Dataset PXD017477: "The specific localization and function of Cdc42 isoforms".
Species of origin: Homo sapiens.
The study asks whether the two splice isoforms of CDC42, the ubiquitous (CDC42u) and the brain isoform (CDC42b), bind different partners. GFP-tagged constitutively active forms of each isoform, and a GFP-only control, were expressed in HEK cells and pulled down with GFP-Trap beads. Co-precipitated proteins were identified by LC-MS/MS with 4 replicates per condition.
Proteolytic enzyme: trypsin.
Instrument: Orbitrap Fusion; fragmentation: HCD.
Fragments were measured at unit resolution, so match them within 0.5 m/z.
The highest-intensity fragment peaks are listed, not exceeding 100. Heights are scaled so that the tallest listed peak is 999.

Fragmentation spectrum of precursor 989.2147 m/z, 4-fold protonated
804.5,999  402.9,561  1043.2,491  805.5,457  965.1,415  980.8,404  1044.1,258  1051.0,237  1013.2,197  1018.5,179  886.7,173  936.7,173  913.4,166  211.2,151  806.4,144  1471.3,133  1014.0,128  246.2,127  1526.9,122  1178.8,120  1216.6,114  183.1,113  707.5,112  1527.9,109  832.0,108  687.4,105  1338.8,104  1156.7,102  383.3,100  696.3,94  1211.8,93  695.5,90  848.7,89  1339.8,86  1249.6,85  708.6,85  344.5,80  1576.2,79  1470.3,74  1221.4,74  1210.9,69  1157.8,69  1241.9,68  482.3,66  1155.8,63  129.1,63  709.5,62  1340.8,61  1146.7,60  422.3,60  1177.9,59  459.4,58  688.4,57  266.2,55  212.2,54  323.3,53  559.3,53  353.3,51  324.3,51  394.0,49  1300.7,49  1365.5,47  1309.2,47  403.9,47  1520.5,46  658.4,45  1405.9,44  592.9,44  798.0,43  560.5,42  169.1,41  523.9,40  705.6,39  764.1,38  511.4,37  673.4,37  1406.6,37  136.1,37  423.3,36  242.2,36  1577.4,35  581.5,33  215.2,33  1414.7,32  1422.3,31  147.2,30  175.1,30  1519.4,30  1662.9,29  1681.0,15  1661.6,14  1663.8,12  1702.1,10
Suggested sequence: LPLGGWAEDGQSASRHPEPVPEEGS[+79.9663]EDELPPQVHKV
Confidence: 0.85
Molecular formula: C169H258N47O61P; Error: +0.7 ppm; Explained intensity: 55%; Taxon: Homo sapiens; Stretches of unproven order: L1-P2, L3-A7, E8-H16, P17-V20, P21-E26, P31-Q32, K35-V36
Marked peaks: 804.5 y7+, 402.9 y7++, 1043.2 b20++, 805.5 y7+ M+1, 965.1 precursor-H3PO4++++, 980.8 b28-H3PO4+++, 1051.0 b29+++, 1013.2 b28+++, 1018.5 b29-H3PO4+++, 211.2 b2+, 246.2 y2+, 1526.9 b29-H3PO4++, 183.1 a2+, 707.5 y6+, 832.0 b16++, 383.3 y3+, 1211.8 b12+ or b23-H2O++, 695.5 b7+, 1470.3 b28-H3PO4++, 482.3 y4+, 1146.7 y20++, 459.4 y8++, 353.3 a4+, 1405.9 b27-H3PO4++, 523.9 y9++, 581.5 y10++, 1519.4 b28++, 1662.9 b16+, 1663.8 b16+ M+1